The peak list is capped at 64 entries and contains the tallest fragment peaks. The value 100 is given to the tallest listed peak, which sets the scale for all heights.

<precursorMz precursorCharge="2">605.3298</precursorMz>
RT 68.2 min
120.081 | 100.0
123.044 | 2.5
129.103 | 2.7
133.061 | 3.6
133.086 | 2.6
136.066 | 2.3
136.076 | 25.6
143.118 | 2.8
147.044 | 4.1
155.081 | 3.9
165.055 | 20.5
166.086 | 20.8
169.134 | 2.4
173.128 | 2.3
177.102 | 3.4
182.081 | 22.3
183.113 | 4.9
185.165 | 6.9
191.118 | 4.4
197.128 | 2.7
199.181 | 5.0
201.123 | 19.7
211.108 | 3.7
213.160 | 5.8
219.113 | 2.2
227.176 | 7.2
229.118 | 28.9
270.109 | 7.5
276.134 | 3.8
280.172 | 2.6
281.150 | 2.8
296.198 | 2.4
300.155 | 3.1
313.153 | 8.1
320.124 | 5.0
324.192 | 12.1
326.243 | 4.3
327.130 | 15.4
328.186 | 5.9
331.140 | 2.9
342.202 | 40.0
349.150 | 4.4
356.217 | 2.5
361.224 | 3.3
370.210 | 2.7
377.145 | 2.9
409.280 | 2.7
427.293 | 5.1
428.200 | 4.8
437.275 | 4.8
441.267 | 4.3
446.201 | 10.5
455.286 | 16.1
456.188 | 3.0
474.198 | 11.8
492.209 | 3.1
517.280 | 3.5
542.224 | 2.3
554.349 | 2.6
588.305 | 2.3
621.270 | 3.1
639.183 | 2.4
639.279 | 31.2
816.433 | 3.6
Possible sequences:
* AFGLQAIDLVY (prob. 85%)
* other (prob. 15%)
Modifications: none | Precursor error: +0.8 ppm | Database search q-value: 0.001 | Precursor neutral mass: 1208.645 Da
Fragment annotation: 120.081 (imm F) | 136.076 (imm Y) | 182.081 (y1) | 191.118 (a2) | 219.113 (b2) | 276.134 (b3) | 281.150 (y2) | 300.155 (int AID) | 328.186 (int DLV) | 342.202 (int IDL) | 370.210 (int GLQA) | 517.280 (b5) | 816.433 (b8)

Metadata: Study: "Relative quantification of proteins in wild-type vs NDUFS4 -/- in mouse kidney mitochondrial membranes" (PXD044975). This one is from Mus musculus. Experimental condition: material: kidney mitochondrial membranes; genotype: Ndufs4 knockout (-/-); health: Leigh syndrome model; time: age 4-5 weeks. The digestion used trypsin. Instrument: Q Exactive HF (fragmentation by HCD).